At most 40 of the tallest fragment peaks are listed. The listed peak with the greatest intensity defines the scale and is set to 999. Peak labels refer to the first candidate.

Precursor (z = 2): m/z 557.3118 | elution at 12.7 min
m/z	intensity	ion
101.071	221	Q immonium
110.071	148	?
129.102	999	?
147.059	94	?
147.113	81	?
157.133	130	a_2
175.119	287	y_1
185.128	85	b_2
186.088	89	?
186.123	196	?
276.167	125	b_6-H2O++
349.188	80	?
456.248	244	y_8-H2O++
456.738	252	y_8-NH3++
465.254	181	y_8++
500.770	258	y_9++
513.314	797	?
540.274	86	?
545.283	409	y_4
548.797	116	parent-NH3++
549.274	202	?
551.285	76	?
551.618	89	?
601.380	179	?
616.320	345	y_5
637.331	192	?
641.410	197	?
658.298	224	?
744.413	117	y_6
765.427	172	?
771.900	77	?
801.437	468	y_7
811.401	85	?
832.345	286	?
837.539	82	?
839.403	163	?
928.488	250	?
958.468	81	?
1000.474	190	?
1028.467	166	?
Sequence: LAQGKAPSWR
Chance of being right: 99%
Could also be: n/a
Modifications: none
Theoretical neutral mass: 1112.6091 Da
Share of listed intensity explained: 38%
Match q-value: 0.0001
From protein: Phosphopantothenate--cysteine ligase (Amuc_0471, B2UNT9)
Neutral mass: 1112.609 Da
Residues whose order the peaks leave open: P7-W9

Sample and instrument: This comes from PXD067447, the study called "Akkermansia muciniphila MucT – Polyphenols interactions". This sample is of Akkermansia muciniphila ATCC BAA-835 origin. Recorded for this sample: strain: MucT (ATCC BAA-835); material: cells; medium: basal medium; treatment: vehicle control; time: 21 h. The peptides result from digestion with trypsin. MS/MS on Orbitrap Exploris 480, fragmentation by HCD.